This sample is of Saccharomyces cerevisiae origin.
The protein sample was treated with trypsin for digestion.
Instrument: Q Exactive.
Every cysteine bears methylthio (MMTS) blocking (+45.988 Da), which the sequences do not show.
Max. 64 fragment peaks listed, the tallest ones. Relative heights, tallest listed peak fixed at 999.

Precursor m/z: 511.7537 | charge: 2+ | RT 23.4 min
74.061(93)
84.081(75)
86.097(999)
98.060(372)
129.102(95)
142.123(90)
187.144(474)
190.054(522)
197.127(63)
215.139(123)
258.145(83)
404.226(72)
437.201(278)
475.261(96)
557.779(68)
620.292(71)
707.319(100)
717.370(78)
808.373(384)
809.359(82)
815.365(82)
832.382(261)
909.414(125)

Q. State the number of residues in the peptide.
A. 9 amino acid residues.

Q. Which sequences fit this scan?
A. ITTSTEDQK, probability 99%

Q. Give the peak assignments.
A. 74.061 [imm(T)], 84.081 [imm(K-NH3)], 86.097 [imm(L/I)], 129.102 [y(1)-H2O+], 187.144 [a(2)+], 197.127 [b(2)-H2O+], 215.139 [b(2)+], 258.145 [y(2)-NH3+], 620.292 [y(5)+], 707.319 [y(6)+], 808.373 [y(7)+], 909.414 [y(8)+]

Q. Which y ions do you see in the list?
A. y5, y6, y7 and y8.

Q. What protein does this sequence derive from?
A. Signal recognition particle subunit SRP68 (SRP68, P38687), residues 247 to 255.

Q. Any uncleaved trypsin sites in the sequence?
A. No missed cleavages.